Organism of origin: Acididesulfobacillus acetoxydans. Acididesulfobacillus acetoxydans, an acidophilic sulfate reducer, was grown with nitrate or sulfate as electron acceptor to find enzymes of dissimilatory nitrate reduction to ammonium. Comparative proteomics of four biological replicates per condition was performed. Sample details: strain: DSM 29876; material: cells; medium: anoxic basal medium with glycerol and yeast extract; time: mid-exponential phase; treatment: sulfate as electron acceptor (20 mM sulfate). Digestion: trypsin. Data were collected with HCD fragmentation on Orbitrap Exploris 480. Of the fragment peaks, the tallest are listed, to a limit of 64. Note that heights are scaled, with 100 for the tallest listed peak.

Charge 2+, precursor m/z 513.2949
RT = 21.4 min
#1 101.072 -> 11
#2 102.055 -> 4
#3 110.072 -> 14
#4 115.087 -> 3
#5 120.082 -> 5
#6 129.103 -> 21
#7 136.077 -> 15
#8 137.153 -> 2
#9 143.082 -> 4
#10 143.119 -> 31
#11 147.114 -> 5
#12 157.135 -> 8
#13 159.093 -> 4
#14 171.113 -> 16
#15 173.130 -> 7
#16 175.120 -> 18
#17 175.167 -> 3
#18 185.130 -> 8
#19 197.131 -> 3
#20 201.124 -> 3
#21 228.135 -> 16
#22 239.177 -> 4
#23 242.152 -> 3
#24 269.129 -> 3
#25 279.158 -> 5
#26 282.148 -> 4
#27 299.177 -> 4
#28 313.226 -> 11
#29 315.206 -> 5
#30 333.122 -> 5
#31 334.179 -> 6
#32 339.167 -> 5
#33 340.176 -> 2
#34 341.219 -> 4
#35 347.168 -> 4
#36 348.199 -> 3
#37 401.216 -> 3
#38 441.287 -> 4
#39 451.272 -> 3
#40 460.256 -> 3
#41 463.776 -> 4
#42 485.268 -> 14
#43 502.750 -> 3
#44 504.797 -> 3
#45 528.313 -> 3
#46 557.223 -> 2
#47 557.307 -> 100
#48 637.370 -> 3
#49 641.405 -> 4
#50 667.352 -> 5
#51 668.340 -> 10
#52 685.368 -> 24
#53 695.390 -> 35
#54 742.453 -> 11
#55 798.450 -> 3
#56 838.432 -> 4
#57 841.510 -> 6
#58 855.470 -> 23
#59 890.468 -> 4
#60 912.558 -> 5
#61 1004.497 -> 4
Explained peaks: y1+ +R (175.12), y3+ +GD (347.17), y4+ +L (460.26), y5+ +P (557.31), y5++ (279.16), y6+ +Q (685.37), y7+ +L (798.45), y8+ +G (855.47), b2+ +GL (171.11), b3+ +G (228.14), b4+ +L (341.22), y6-H2O+ (667.35), y6-NH3+ (668.34), y6-H2O++ (334.18), b5-H2O+ (451.27), a2+ (143.12), a4+ (313.23), internal LQ (242.15), Q immonium (101.07)
Interpretation: GLGLQPLGDR [99%]
Mods: none | Mass error: +8.5 ppm | Bonds covered: 7 of 9 | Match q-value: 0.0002 | Species: Acididesulfobacillus acetoxydans | Order taken from the database: G1-L2, G8-D9